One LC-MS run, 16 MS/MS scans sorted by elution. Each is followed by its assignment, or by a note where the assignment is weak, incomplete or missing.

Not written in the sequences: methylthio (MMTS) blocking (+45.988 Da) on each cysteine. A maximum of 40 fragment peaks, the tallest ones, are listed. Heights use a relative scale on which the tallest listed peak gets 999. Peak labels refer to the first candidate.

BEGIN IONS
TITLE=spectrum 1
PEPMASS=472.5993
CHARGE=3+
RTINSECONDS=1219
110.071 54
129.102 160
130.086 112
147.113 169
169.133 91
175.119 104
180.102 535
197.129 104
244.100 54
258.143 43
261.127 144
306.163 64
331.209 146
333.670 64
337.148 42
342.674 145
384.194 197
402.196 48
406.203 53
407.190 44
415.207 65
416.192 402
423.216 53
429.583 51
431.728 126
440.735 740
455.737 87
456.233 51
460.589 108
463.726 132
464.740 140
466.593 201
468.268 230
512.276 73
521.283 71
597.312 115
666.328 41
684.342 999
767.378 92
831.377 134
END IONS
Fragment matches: 147.113 [y1]; 429.583 [y11^3]; 415.207 [b7^2]; 464.740 [b8^2]; 521.283 [b9^2]; 129.102 [y1-H2O]; 130.086 [y1-NH3]; 258.143 [y2-H2O]; 406.203 [b7-H2O^2]; 455.737 [b8-H2O^2]; 456.233 [b8-NH3^2]; 512.276 [b9-H2O^2]; 466.593 [parent-H2O^3]; 110.071 [Imm-H]
Call: EHRPHTAVLVEK, probability 90%
Calculated monoisotopic mass: 1414.7681 Da
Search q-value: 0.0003

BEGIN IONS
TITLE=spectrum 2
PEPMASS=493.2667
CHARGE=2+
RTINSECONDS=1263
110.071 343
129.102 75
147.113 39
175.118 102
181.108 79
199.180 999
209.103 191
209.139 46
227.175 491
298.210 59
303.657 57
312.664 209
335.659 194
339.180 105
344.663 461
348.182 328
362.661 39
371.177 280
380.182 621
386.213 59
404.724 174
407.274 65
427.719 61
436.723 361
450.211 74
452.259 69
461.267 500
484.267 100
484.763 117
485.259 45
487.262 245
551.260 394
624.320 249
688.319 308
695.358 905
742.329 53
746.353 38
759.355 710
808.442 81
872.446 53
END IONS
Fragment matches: 175.118 [y1]; 450.211 [y3]; 551.260 [y4]; 688.319 [y5]; 344.663 [y5^2]; 759.355 [y6]; 380.182 [y6^2]; 872.446 [y7]; 436.723 [y7^2]; 227.175 [b2]; 298.210 [b3]; 386.213 [y3-CH4SO]; 487.262 [y4-CH4SO]; 624.320 [y5-CH4SO]; 312.664 [y5-CH4SO^2]; 335.659 [y5-H2O^2]; 695.358 [y6-CH4SO]; 742.329 [y6-NH3]; 348.182 [y6-CH4SO^2]; 371.177 [y6-H2O^2]; 808.442 [y7-CH4SO]; 404.724 [y7-CH4SO^2]; 427.719 [y7-H2O^2]; 199.180 [a2]; 461.267 [parent-CH4SO^2]; 181.108 [int(AH-CO)]; 209.103 [int(AH)]; 110.071 [Imm-H]
Call: IIAHTQM[Oxidation]R, probability 99%
Calculated monoisotopic mass: 984.5175 Da
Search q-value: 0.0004

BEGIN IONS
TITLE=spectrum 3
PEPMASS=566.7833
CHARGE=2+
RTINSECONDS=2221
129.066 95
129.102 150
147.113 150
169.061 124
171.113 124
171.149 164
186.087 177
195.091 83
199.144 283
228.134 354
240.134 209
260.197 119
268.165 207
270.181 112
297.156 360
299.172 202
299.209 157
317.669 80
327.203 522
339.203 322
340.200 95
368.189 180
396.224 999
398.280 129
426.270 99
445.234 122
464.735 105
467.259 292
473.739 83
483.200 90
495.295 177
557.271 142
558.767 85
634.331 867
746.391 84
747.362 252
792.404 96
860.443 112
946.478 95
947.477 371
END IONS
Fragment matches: 747.362 [y6]; 860.443 [y7]; 947.477 [y8]; 186.087 [b2]; 169.061 [b2-NH3]; 368.189 [b4-H2O]
Call: GQSLDDLQTR, probability 90%
Calculated monoisotopic mass: 1131.5520 Da
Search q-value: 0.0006

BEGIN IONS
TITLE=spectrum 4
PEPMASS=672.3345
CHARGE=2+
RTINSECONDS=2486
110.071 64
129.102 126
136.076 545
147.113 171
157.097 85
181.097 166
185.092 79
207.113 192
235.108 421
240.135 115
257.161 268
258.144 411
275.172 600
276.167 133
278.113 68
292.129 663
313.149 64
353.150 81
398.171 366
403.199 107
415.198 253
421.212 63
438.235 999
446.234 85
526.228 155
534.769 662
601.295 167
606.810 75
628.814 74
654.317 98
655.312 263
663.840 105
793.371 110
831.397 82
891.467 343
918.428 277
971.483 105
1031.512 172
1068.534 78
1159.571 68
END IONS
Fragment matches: 831.397 [y7]; 918.428 [y8]; 1031.512 [y9]; 1159.571 [y10]; 628.814 [y11^2]; 185.092 [b2]; 313.149 [b3]; 157.097 [a2]
Call: SPQLSDDANQLR, probability 90%
Calculated monoisotopic mass: 1342.6477 Da
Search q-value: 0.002

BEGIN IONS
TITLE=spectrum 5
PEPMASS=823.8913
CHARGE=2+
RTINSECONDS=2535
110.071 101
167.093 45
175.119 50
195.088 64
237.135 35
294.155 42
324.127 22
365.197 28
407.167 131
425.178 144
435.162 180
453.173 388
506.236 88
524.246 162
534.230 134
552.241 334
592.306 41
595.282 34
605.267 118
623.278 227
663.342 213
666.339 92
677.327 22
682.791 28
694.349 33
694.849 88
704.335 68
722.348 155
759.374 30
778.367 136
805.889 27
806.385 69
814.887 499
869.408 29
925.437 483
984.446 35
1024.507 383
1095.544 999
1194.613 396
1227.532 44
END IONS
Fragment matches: 175.119 [y1]; 592.306 [y5]; 663.342 [y6]; 778.367 [y7]; 925.437 [y8]; 1024.507 [y9]; 1095.544 [y10]; 1194.613 [y11]; 666.339 [y12^2]; 694.849 [y13^2]; 759.374 [y14^2]; 453.173 [b4]; 552.241 [b5]; 623.278 [b6]; 722.348 [b7]; 869.408 [b8]; 984.446 [b9]; 435.162 [b4-H2O]; 534.230 [b5-H2O]; 605.267 [b6-H2O]; 704.335 [b7-H2O]; 425.178 [a4]; 524.246 [a5]; 595.282 [a6]; 694.349 [a7]; 814.887 [parent-H2O^2]; 167.093 [int(GH-CO)]; 195.088 [int(GH)]; 237.135 [int(HV)]; 294.155 [int(GHV)]; 110.071 [Imm-H]
Call: EEGHVAVFDATNTTR, probability 99%
Calculated monoisotopic mass: 1645.7696 Da
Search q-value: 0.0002

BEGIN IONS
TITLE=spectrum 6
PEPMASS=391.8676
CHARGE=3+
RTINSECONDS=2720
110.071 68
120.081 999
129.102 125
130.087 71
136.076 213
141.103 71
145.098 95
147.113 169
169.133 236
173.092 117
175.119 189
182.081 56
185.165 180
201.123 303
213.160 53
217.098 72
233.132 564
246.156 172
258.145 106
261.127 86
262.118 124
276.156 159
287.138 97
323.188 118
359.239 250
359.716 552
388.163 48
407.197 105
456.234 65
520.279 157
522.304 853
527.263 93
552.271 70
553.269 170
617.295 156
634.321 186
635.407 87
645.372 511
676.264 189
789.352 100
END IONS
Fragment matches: 175.119 [y1]; 456.234 [y4]; 527.263 [y5]; 676.264 [y6]; 789.352 [y7]; 213.160 [b2]; 185.165 [a2]; 110.071 [Imm-H]
Call: LVTALCASGHR, probability 90%
Calculated monoisotopic mass: 1172.5794 Da
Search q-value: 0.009

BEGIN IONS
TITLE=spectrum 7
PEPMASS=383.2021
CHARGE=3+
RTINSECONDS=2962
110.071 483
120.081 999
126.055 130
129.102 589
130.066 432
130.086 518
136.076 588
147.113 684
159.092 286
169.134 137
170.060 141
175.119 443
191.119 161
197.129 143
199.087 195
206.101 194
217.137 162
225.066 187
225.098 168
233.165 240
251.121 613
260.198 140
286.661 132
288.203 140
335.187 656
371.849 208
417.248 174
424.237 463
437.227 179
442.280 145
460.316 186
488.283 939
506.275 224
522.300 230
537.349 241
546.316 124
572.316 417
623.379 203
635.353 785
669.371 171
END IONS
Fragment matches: 147.113 [y1]; 260.198 [y2]; 460.316 [y4]; 623.379 [y5]; 424.237 [y7^2]; 129.102 [y1-H2O]; 130.086 [y1-NH3]; 110.071 [Imm-H]; 136.076 [Imm-Y]; 159.092 [Imm-W]
Call: NWSHYSLLK, probability 99%
Calculated monoisotopic mass: 1146.5822 Da
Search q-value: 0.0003

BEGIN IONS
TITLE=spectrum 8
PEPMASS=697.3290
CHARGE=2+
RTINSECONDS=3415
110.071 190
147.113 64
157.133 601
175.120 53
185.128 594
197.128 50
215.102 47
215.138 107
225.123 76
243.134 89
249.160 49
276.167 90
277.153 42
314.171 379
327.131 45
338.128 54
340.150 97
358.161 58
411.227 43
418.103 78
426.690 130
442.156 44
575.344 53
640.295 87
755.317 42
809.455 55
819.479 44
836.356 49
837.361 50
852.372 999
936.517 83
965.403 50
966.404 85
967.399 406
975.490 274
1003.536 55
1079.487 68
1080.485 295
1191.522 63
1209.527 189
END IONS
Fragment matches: 147.113 [y1]; 411.227 [y3]; 640.295 [y5]; 755.317 [y6]; 852.372 [y7]; 426.690 [y7^2]; 967.399 [y8]; 1080.485 [y9]; 1209.527 [y10]; 185.128 [b2]; 314.171 [b3]; 1191.522 [y10-H2O]; 966.404 [b9-NH3]; 157.133 [a2]; 215.138 [int(LE-CO)]; 225.123 [int(LE-H2O)]; 243.134 [int(LE)]; 327.131 [int(PDN)]; 340.150 [int(ELD-H2O)]; 358.161 [int(ELD)]; 442.156 [int(DPDN)]
Call: ALELDPDNDTYK, probability 99%
Calculated monoisotopic mass: 1392.6409 Da
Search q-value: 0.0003

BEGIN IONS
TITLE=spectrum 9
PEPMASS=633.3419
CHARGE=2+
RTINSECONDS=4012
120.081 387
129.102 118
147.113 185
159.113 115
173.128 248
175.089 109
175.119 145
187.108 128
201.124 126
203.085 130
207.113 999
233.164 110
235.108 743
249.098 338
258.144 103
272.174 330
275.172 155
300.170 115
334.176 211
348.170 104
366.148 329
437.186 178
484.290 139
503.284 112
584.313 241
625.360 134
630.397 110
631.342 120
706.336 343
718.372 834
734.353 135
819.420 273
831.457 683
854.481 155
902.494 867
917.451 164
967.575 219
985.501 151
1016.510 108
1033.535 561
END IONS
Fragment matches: 147.113 [y1]; 706.336 [y8]; 819.420 [y9]; 187.108 [b2]; 334.176 [b3]; 129.102 [y1-H2O]; 159.113 [a2]; 120.081 [Imm-F]
Call: SVFILGASGETGK, probability 90%
Calculated monoisotopic mass: 1264.6663 Da
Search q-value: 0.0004
Probable second peptide in the scan: SFMALSQDIQK, 2+, precursor 634.32. Ions: 235.108 [b2]; 275.172 [y2]; 366.148 [b3]; 437.186 [b4]; 503.284 [y4]; 631.342 [y5]; 718.372 [y6]; 831.457 [y7]; 902.494 [y8]; 1033.535 [y9]

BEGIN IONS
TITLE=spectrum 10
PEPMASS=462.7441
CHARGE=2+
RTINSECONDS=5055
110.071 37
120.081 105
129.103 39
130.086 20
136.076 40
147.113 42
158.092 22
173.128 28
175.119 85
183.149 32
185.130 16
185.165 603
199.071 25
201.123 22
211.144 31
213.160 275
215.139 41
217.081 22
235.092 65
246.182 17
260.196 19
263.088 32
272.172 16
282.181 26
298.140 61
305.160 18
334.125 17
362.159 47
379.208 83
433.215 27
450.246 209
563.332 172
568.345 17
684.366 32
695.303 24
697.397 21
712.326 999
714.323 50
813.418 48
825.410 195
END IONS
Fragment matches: 175.119 [y1]; 379.208 [y3]; 450.246 [y4]; 563.332 [y5]; 712.326 [y6]; 825.410 [y7]; 213.160 [b2]; 362.159 [b3]; 158.092 [y1-NH3]; 305.160 [y2-NH3]; 433.215 [y4-NH3]; 695.303 [y6-NH3]; 185.165 [a2]; 185.130 [int(LA)]; 235.092 [int(LC-CO)]; 263.088 [int(LC)]; 334.125 [int(CLA)]; 120.081 [Imm-F]
Call: VLCLAGFR, probability 99%
Calculated monoisotopic mass: 923.4721 Da
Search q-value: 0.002

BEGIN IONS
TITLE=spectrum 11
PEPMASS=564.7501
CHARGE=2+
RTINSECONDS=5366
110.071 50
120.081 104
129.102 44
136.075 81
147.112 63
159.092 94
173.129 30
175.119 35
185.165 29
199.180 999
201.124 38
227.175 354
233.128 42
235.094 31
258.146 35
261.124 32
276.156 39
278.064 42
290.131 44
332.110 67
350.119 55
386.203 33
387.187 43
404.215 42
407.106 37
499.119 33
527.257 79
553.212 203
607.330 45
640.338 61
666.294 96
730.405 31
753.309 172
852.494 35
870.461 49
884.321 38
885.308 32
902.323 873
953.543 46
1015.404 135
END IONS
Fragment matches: 147.112 [y1]; 276.156 [y2]; 404.215 [y3]; 553.212 [y4]; 666.294 [y5]; 902.323 [y7]; 1015.404 [y8]; 227.175 [b2]; 129.102 [y1-H2O]; 258.146 [y2-H2O]; 386.203 [y3-H2O]; 387.187 [y3-NH3]; 884.321 [y7-H2O]; 199.180 [a2]; 173.129 [int(SI-CO)]; 201.124 [int(SI)]; 278.064 [int(CQ)]; 332.110 [int(LCS-H2O)]; 350.119 [int(LCS)]; 407.106 [int(CQE)]; 499.119 [int(CSIC)]
Call: LLCSICQEK, probability 99%
Calculated monoisotopic mass: 1127.4847 Da
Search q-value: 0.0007

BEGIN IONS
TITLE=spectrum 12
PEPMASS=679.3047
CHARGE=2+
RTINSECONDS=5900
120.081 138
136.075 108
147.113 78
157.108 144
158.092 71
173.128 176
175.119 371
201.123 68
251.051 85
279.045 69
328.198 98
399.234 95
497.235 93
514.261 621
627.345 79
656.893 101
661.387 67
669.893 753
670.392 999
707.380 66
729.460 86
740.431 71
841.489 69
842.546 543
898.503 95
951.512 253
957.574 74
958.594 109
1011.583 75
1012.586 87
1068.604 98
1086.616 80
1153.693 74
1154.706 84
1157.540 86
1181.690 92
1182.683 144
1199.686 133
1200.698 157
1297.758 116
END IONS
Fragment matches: 147.113 [y1]; 707.380 [y5]; 951.512 [y7]; 279.045 [b2]; 251.051 [a2]; 120.081 [Imm-F]
Call: CEQPFFWNIK, probability 90%
Calculated monoisotopic mass: 1356.5995 Da
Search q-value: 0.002
Probable second peptide in the scan: RLEDILTGLGLR, 2+, precursor 678.41. Ions: 175.119 [y1]; 399.234 [b3]; 514.261 [b4]; 627.345 [b5]; 729.460 [y7]; 740.431 [b6]; 842.546 [y8]; 898.503 [b8]; 957.574 [y9]; 1011.583 [b9]; 1068.604 [b10]; 1086.616 [y10]; 1181.690 [b11]

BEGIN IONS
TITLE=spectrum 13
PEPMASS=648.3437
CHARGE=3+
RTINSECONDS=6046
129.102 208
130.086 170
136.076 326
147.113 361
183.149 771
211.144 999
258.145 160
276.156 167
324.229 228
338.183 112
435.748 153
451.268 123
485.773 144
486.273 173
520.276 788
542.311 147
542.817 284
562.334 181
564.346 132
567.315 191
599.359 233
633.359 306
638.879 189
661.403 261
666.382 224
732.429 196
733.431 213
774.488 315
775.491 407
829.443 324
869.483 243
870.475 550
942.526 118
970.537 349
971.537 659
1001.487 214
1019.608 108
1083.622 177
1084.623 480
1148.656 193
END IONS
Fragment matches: 147.113 [y1]; 567.315 [y5]; 666.382 [y6]; 829.443 [y7]; 942.526 [y8]; 1001.487 [b10]; 130.086 [y1-NH3]; 129.102 [a2]; 136.076 [Imm-Y]
Call: GVVHTVGGYMLYVATTFK, probability 90%
Calculated monoisotopic mass: 1942.0023 Da
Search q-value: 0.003

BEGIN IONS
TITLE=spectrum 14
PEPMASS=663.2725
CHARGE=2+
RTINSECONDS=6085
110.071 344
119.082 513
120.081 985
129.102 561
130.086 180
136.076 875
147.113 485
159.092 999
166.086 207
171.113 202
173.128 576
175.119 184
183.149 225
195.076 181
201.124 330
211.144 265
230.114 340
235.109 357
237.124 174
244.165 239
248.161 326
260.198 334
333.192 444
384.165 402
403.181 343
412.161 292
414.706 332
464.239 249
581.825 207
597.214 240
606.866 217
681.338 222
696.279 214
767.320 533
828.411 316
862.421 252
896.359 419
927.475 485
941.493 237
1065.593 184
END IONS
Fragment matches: 147.113 [y1]; 333.192 [y2]; 597.214 [y4]; 696.279 [y5]; 767.320 [y6]; 384.165 [y6^2]; 896.359 [y7]; 129.102 [y1-H2O]; 130.086 [y1-NH3]; 412.161 [b4-H2O]; 159.092 [Imm-W]
Call: EGGWEAVCDWK, probability 99%
Calculated monoisotopic mass: 1324.5216 Da
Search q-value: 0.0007

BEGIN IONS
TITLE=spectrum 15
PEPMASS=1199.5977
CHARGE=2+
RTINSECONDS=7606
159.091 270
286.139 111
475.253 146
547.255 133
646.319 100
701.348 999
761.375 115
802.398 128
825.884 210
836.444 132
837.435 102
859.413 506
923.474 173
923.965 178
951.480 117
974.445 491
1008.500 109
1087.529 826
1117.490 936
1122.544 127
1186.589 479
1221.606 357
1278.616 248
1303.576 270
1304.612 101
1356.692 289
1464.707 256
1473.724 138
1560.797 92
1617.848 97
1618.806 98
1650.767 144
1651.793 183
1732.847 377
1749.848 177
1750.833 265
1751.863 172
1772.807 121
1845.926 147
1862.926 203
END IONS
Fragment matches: 1117.490 [y9]; 1303.576 [y11]; 1473.724 [y13]; 1772.807 [y16]; 836.444 [b8-H2O]; 837.435 [b8-NH3]; 159.091 [Imm-W]
Call: GLWGLVNNAGISVPMGPNEWMR, probability 60% or something unlisted, probability 40%

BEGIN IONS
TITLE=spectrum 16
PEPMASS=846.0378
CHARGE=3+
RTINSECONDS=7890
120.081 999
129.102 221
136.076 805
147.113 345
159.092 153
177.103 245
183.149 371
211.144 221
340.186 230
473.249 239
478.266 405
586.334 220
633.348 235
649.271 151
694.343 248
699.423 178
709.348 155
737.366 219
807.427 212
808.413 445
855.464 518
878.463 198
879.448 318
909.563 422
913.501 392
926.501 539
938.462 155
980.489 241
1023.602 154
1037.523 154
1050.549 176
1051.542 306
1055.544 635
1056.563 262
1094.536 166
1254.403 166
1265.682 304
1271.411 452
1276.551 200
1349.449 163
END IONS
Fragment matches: 147.113 [y1]; 855.464 [y7]; 926.501 [y8]; 1055.544 [y9]; 1265.682 [y11]; 633.348 [y11^2]; 1271.411 [b11]; 129.102 [y1-H2O]; 183.149 [int(PL-CO)]; 211.144 [int(PL)]; 340.186 [int(PLE)]; 120.081 [Imm-F]; 136.076 [Imm-Y]; 159.092 [Imm-W]
Call: AWGSEM[Oxidation]NCDTNPLEAGLDYFIK, probability 60% or something unlisted, probability 40%

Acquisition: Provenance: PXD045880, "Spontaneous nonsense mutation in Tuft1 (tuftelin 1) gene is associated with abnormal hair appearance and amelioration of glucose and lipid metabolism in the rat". Species sampled: Rattus norvegicus. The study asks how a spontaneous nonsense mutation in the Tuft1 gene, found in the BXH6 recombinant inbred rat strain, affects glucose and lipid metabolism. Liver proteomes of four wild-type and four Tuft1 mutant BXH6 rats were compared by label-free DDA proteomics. Experimental condition: strain: BXH6 recombinant inbred; material: liver; genotype: Tuft1 nonsense mutant. Proteins were digested with trypsin. Acquisition: HCD on Orbitrap Exploris 480.